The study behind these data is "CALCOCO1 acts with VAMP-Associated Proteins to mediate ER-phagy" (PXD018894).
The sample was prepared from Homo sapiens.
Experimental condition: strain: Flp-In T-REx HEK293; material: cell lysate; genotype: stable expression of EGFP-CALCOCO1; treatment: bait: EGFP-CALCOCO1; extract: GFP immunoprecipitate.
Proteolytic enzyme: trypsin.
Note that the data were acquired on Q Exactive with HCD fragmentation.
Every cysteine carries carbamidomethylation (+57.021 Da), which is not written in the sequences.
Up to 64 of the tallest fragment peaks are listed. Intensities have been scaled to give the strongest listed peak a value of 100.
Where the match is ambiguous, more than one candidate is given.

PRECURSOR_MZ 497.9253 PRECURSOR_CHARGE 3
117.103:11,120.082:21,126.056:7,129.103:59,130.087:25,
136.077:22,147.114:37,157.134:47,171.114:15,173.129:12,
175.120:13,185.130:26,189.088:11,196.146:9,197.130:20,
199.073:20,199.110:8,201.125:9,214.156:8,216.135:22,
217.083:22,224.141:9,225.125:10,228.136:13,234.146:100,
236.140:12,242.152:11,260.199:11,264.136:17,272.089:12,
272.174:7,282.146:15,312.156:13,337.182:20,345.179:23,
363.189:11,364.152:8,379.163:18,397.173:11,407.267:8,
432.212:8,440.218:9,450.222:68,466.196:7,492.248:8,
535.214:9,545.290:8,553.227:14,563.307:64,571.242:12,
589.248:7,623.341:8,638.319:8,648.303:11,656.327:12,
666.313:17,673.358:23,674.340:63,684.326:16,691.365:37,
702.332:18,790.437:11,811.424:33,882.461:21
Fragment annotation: y1-H2O (129.10) | y1-NH3 (130.09) | y1 (147.11) | int SL-CO (173.13) | int SE-CO (189.09) | int SE-H2O (199.07) | int SL (201.13) | int QL-CO (214.16) | y2-H2O (216.14) | int SE (217.08) | int VQ (228.14) | y2 (234.15) | int QL (242.15) | b2-H2O (282.15) | y6-H2O(2+) (337.18) | y3-H2O (345.18) | y3 (363.19) | b3-H2O (397.17) | y4-H2O (432.21) | y4 (450.22) | parent-NH3(3+) (492.25) | y5-H2O (545.29) | y5 (563.31) | b5-H2O (571.24) | b5 (589.25) | y6-H2O (673.36) | y6-NH3 (674.34) | b6-H2O (684.33) | y6 (691.37) | b6 (702.33) | y7 (790.44)
Shortlist:
1. [Acetyl]-EKDSSLVQLSESK, 80%
2. EK[Acetyl]DSSLVQLSESK, 5%
Protein's organism: Homo sapiens